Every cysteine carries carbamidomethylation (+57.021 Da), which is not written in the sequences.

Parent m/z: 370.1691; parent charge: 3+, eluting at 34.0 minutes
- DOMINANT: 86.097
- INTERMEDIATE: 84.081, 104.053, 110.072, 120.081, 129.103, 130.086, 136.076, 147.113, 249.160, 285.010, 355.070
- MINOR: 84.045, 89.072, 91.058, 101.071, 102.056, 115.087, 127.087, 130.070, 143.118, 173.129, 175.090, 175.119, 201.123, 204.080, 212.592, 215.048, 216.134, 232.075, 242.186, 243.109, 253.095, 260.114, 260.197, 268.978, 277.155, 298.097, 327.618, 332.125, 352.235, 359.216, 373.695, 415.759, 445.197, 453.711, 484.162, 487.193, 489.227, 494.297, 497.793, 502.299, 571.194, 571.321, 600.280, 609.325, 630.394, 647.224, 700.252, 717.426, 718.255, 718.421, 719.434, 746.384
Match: MACHDSFLK
Chance of being right: 99%
Elemental formula: C47H73N13O14S2; Precursor mass error: +1.2 ppm; Explained intensity: 58%; Backbone bonds with an ion: 7 of 8; Taxon: Homo sapiens; Termini: one end was not made by the enzyme; Residues the ladder does not order: S6-F7
Ion assignments:
| m/z | ion |
|---|---|
| 86.097 | imm. L/I |
| 129.103 | y1-H2O |
| 104.053 | imm. M |
| 84.081 | imm. K-NH3 |
| 147.113 | y1 |
| 130.086 | y1-NH3 |
| 110.072 | imm. H |
| 120.081 | imm. F |
| 746.384 | y6 |
| 373.695 | y6(2+) |
| 453.711 | y7(2+) |
| 609.325 | y5 |
| 260.197 | y2 |
| 175.090 | a2 |
| 489.227 | y8(2+) |
| 494.297 | y4 |
| 253.095 | internal HD |
| 232.075 | internal AC |
| 445.197 | y7-NH3(2+) |
| 487.193 | internal HDSF |
| 204.080 | internal AC-CO |
| 484.162 | internal ACHD |
| 298.097 | internal CH |
| 242.186 | y2-H2O |

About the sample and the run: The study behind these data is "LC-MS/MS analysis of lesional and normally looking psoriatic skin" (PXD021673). Derived from Homo sapiens. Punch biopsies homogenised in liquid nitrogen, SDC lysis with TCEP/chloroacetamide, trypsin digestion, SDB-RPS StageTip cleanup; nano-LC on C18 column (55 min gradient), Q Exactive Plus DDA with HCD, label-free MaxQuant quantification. Sample details: material: healthy skin; clinical group: healthy volunteer. Proteins were subjected to digestion with trypsin. Ion dissociation was performed by HCD.